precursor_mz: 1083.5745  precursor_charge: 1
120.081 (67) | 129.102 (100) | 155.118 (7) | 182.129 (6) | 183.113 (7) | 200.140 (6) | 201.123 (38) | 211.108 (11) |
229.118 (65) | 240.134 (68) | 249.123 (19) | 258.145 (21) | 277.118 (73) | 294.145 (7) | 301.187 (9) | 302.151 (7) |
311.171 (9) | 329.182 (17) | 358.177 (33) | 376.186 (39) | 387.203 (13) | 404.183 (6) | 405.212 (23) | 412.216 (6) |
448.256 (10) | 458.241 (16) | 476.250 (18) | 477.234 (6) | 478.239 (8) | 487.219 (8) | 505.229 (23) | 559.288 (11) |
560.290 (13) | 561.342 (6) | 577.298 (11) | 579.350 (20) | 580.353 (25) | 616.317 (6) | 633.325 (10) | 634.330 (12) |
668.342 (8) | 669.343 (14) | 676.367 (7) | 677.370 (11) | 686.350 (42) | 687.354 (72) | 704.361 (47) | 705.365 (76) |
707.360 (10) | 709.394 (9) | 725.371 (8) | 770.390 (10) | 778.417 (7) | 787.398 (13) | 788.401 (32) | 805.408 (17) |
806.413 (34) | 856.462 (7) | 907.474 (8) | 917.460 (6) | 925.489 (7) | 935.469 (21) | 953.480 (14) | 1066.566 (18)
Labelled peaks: F immonium = 120.08, a2 = 201.12, b2 = 229.12, int KAT = 301.19, int EKA-H2O = 311.17, int EKA = 329.18, b3 = 376.19, int FEK-H2O = 387.20, int FEK = 405.21, int KATF = 448.26, int FEKA = 476.25, a4 = 477.23, b4-H2O = 487.22, b4 = 505.23, y5-H2O = 561.34, y5 = 579.35, b5 = 633.33, a6 = 676.37, b6-H2O = 686.35, b6 = 704.36, b7-H2O = 787.40, b7 = 805.41
Proposed sequence: EVFEKATFI
Match confidence: 99%
Molecular formula: C52H78N10O15
Theoretical neutral mass: 1082.5648 Da
Protein match: Nucleolin (NCL, P19338)
Location: 504-512
Organism: Homo sapiens

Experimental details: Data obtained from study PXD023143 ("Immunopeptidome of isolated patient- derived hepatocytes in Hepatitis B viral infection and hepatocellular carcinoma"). Source organism: Homo sapiens. Recorded for this sample: extract: HLA-I bound peptides (immunoprecipitation). No protease step here; the peptides were measured undigested. Instrument used: Orbitrap Fusion Lumos. Fragmentation used: HCD.